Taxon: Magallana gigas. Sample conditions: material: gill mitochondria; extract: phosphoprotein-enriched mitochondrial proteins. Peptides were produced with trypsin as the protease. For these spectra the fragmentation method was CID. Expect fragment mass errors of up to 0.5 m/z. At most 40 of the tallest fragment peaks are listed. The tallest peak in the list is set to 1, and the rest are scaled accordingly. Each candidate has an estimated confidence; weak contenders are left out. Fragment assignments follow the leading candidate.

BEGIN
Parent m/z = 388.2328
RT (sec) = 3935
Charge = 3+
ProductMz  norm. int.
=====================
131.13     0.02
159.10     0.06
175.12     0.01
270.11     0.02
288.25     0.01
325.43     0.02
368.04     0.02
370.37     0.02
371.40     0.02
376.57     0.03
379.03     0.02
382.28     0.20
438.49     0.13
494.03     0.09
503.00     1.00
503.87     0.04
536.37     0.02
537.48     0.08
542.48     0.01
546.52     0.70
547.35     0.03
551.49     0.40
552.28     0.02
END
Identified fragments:
503.00	y8²⁺
546.52	y9²⁺
438.49	y7²⁺
494.03	y8-H2O²⁺
537.48	y9-H2O²⁺
159.10	b2
131.13	a2
Proposed peptides:
1. ASELLLFNKK, very strong, 99%
Mass error: +0.7 ppm
Neutral mass: 1161.677 Da
Order not shown by the fragments: L4-K10